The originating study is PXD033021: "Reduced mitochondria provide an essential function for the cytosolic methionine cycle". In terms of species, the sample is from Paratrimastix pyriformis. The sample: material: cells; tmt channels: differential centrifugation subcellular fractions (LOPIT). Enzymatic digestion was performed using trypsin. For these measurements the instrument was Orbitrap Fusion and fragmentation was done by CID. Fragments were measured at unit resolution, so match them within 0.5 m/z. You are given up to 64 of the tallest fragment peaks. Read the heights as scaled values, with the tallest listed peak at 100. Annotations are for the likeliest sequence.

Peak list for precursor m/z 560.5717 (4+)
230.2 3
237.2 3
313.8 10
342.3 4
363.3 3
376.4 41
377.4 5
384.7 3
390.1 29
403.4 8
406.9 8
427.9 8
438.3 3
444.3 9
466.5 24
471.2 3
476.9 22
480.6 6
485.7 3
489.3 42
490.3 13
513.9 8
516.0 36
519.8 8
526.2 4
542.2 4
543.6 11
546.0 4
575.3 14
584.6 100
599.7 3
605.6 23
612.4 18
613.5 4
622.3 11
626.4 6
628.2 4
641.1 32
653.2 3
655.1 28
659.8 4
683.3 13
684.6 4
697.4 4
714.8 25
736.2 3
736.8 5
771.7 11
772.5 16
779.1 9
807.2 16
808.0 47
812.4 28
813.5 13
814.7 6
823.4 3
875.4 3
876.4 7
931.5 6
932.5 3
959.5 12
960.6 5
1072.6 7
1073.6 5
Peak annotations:
y1	376.4
y2	489.3
y3	626.4
y3^2	313.8
y4	697.4
y5^2	384.7
y6^2	466.5
y7^2	516.0
y8^2	584.6
y8^3	390.1
y9^2	641.1
y10^2	714.8
y10^3	476.9
y11^2	779.1
y12^3	543.6
b2	444.3
b4	612.4
b5	683.3
b6	812.4
b6^2	406.9
b7	959.5
b8	1072.6
b9^2	605.6
b10^2	655.1
b15^3	622.3
y1 M+1	377.4
y2 M+1	490.3
b4 M+1	613.5
b6 M+1	813.5
b7 M+1	960.6
b8 M+1	1073.6
Leading candidate: (+229.16)-DVPAAEFIHVYAAHLK(+229.16)
Certainty: 0.99
Also possible: none close
PTMs: a TMT 6/10/11-plex tag on the N-terminus and a TMT 6/10/11-plex tag on K16
Chemical formula: C100[13C]8H165N23[15N]2O26
Precursor mass error: +0.5 ppm
Share of listed intensity explained: 72%
Backbone bonds with an ion: 13 of 15